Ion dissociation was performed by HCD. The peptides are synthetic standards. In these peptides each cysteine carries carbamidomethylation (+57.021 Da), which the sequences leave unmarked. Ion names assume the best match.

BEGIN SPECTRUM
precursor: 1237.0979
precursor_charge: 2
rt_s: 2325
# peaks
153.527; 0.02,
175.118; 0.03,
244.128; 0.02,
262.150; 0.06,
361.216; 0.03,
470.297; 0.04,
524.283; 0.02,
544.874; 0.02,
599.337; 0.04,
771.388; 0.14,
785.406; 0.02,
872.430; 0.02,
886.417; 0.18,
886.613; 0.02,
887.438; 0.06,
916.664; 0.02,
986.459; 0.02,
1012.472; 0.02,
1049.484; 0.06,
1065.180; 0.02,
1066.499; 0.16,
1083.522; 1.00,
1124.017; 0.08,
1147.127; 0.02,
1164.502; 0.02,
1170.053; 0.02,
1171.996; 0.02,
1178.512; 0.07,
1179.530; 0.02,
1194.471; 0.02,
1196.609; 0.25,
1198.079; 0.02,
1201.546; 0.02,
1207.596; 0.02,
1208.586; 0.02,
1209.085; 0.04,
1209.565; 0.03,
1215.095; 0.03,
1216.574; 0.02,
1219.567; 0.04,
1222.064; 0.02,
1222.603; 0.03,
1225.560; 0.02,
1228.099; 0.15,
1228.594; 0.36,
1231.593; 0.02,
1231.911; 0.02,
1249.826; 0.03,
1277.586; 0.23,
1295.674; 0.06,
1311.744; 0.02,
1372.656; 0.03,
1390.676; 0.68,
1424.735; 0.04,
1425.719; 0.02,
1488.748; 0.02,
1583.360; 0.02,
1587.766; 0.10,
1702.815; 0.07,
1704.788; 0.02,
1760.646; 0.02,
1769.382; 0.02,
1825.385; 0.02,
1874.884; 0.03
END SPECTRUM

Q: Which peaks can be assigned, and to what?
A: 175.118 (y1 +R), 262.150 (y2 +S), 361.216 (y3 +V), 524.283 (y4 +Y), 785.406 (y6 +NF), 872.430 (y7 +S), 986.459 (y8 +N), 1083.522 (y9 +P), 1196.609 (y10 +I), 1295.674 (y11 +V), 1424.735 (y12 +E), 1587.766 (y13 +Y), 1702.815 (y14 +D), 1874.884 (y16 +GD), 1066.499 (y18²⁺ +KE), 1124.017 (y19²⁺ +D), 470.297 (b4), 599.337 (b5 +E), 771.388 (b7 +GD), 886.417 (b8 +D), 1049.484 (b9 +Y), 1178.512 (b10 +E), 1277.586 (b11 +V), 1390.676 (b12 +I), 1372.656 (b12-H2O), 1228.099 (precursor-H2O²⁺), 1228.594 (precursor-NH3²⁺), 244.128 (internal-DK)

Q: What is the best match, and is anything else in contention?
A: IIDKEGDDYEVIPNSNFYVSR
How sure: very strong

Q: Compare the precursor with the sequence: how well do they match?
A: The error is +0.1 ppm, given a calculated m/z of 1237.0977.